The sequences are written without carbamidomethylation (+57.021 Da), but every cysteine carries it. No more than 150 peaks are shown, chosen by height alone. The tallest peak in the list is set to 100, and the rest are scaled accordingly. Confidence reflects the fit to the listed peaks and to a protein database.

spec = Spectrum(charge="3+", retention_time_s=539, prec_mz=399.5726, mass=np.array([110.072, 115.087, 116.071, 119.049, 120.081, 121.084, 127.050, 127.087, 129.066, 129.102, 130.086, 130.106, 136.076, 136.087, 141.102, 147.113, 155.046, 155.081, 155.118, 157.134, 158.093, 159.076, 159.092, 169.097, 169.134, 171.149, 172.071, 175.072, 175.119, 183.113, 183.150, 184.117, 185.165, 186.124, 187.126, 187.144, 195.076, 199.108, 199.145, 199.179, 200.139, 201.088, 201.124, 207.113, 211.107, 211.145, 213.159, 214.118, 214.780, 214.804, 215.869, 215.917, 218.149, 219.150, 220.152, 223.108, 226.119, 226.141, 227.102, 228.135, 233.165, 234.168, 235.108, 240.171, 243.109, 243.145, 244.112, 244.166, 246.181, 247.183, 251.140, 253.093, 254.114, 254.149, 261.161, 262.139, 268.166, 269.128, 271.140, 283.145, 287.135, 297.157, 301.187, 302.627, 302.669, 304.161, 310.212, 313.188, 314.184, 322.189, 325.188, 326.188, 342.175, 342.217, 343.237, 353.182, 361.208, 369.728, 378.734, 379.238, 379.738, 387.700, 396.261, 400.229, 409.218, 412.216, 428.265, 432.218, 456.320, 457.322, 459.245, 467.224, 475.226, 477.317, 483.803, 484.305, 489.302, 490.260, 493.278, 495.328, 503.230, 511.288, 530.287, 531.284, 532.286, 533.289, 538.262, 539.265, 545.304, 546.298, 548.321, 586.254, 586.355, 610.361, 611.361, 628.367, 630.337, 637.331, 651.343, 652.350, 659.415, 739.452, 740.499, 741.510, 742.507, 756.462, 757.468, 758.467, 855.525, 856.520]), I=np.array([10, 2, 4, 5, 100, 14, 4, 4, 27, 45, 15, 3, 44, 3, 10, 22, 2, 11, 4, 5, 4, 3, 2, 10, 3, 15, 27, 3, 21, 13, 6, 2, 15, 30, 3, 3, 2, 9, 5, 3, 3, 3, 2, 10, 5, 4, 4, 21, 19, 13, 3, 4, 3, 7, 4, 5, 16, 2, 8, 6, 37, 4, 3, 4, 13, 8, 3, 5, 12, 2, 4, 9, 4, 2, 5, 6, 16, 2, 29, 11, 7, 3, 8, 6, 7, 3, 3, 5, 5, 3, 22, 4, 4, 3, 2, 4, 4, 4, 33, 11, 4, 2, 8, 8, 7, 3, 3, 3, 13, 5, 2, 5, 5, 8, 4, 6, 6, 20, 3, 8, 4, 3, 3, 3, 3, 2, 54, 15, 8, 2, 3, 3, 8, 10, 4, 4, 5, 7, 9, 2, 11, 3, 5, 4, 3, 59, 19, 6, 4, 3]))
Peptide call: AGNVVPGIKVDK 0.99
Mods: none; Elemental formula: C53H93N15O16; Precursor error: +2.9 ppm; Share of listed intensity explained: 22%; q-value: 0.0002; Stretches of unproven order: A1-G2, G7-I8
Marked peaks:
* 129.066 = b2
* 129.102 = y1-H2O
* 130.086 = y1-NH3
* 130.106 = y1-H2O isotope
* 147.113 = y1
* 243.109 = b3
* 244.112 = b3 isotope
* 262.139 = y2
* 314.184 = a4
* 342.175 = b4
* 361.208 = y3
* 369.728 = y7-H2O++
* 378.734 = y7++
* 379.238 = y7++ isotope
* 379.738 = y7++ 2nd isotope
* 428.265 = y8++
* 489.302 = y4
* 659.415 = y6
* 756.462 = y7
* 757.468 = y7 isotope
* 758.467 = y7 2nd isotope
* 855.525 = y8

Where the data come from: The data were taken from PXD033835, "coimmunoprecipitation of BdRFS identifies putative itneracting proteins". The sample was sourced from Brachypodium distachyon. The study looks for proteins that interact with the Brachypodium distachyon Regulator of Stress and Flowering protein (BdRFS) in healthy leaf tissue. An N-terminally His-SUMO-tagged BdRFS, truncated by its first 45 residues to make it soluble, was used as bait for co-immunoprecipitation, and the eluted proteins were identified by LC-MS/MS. Recorded for this sample: material: leaf; health: healthy; extract: co-immunoprecipitation eluate, in-gel trypsin digest. Enzymatic digestion was performed using trypsin. The peptide ions were fragmented by HCD; the mass spectrometer was Q Exactive HF.